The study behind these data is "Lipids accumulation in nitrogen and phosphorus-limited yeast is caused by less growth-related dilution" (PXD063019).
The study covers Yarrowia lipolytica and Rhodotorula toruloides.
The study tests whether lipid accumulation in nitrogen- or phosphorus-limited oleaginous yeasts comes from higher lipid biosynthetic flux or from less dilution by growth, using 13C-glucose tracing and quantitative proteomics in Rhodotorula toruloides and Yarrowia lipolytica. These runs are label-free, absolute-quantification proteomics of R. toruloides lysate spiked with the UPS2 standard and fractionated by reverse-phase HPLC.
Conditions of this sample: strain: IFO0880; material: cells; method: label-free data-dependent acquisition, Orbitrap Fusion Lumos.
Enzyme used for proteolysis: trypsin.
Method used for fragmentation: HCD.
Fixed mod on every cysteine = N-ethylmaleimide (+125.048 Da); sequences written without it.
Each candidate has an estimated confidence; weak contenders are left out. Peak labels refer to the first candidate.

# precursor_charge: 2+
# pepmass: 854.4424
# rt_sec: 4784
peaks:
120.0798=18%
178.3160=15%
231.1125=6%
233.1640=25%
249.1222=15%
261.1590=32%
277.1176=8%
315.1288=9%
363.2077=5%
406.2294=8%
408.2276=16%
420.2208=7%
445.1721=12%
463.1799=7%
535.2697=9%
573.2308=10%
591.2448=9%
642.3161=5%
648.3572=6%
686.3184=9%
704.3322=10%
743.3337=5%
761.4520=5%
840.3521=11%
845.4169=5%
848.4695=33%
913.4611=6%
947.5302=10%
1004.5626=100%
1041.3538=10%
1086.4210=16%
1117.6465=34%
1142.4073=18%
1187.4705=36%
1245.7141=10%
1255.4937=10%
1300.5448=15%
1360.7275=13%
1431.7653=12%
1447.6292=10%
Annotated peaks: y4 = 406.2294; y5 +E = 535.2697; y6 +L = 648.3572; y7 +L = 761.4520; y8 +S = 848.4695; y9 +V = 947.5302; y10 +G = 1004.5626; y11 +I = 1117.6465; y12 +Q = 1245.7141; y13 +D = 1360.7275; y14 +A = 1431.7653; b2 +EF = 277.1176; b4 +AD = 463.1799; b5 +Q = 591.2448; b6 +I = 704.3322; b4-H2O = 445.1721; b5-H2O = 573.2308; b6-H2O = 686.3184; b7-H2O = 743.3337; a2 = 249.1222; int ADQ = 315.1288; immonium F = 120.0798
Candidate: EFADQIGVSLLETSAK, 0.99
Formula: C75H122N18O27 | Monoisotopic mass: 1706.8727 Da | Bond coverage: 11 of 15 | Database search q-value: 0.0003 | Observed mass: 1706.870 Da | Stretches of unproven order: E1-F2, T13-K16